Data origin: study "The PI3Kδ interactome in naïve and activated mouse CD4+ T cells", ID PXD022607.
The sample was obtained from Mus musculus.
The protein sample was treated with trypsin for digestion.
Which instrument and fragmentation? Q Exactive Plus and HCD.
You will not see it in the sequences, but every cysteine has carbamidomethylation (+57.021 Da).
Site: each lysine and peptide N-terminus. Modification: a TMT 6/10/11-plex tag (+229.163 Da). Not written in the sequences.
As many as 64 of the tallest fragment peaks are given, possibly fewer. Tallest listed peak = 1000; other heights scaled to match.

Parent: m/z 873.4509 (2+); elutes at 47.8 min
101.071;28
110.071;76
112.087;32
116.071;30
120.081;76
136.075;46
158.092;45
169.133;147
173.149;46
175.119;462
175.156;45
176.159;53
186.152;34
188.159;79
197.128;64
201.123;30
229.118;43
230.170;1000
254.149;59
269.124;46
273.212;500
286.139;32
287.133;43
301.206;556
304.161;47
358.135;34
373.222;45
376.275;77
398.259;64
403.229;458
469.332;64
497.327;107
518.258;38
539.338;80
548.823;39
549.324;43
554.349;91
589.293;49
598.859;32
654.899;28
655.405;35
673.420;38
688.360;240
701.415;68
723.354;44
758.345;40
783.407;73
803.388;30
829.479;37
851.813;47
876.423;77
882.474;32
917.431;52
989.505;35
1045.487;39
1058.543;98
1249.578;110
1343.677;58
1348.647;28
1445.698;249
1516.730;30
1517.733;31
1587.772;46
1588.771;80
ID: APVGFQNDVADVER (confidence 99%)
PTMs: only the fixed ones; Molecular formula: C73[13C]4H121N20[15N]O25; Calculated monoisotopic mass: 1744.8947 Da; Backbone bonds with an ion: 13 of 13; Source protein: Protein THEMIS (Themis, Q8BGW0); Residues: 609-622; Organism: Mus musculus
Assigned peaks: [(175.119, "y1"), (304.161, "y2"), (403.229, "y3"), (518.258, "y4"), (589.293, "y5"), (688.360, "y6"), (803.388, "y7"), (917.431, "y8"), (1045.487, "y9"), (1249.578, "y11"), (1348.647, "y12"), (1445.698, "y13"), (723.354, "y13²⁺"), (301.206, "b1"), (398.259, "b2"), (497.327, "b3"), (554.349, "b4"), (701.415, "b5"), (829.479, "b6"), (1058.543, "b8"), (1343.677, "b11"), (158.092, "y1-NH3"), (287.133, "y2-NH3"), (273.212, "a1"), (469.332, "a3"), (673.420, "a5"), (169.133, "internal PV-CO"), (197.128, "internal PV"), (201.123, "internal VE-CO"), (229.118, "internal VE"), (254.149, "internal PVG"), (286.139, "internal DVA"), (358.135, "internal QND"), (101.071, "Imm-Q"), (112.087, "Imm-R-NH3"), (120.081, "Imm-F"), (230.170, "whole tag")]